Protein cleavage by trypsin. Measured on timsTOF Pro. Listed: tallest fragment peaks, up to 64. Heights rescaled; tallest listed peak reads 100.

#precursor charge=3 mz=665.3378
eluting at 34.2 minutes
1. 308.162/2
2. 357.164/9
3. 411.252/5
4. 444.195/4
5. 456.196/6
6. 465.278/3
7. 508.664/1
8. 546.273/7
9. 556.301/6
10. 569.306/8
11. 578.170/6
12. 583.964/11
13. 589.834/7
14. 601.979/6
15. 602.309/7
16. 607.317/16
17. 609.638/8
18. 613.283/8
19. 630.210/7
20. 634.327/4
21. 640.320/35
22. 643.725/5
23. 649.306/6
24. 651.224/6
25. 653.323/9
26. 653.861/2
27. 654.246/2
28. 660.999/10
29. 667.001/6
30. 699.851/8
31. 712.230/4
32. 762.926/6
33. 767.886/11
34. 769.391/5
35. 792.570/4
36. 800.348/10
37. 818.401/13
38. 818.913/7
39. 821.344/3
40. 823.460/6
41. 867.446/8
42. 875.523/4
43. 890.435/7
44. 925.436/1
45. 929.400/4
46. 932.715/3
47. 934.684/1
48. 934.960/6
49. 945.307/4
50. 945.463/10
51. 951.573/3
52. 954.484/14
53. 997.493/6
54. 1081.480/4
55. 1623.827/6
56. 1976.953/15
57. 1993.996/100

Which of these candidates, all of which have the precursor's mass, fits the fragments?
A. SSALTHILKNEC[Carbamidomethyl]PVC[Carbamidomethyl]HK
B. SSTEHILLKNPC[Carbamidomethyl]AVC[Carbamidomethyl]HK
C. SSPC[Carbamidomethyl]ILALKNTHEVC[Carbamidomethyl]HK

Result: A, SSALTHILKNEC[Carbamidomethyl]PVC[Carbamidomethyl]HK. A count of matched b and y ions gives 8 for A, 1 for B and 1 for C.

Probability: 0.99
Assigned peaks:
444.195,y3
456.196,y7-H2O++
465.278,int(LTHI)
640.320,y5
767.886,y12++
800.348,y6
818.401,y13++
823.460,b8
929.400,y7
945.463,y16-NH3++
951.573,b9
997.493,p++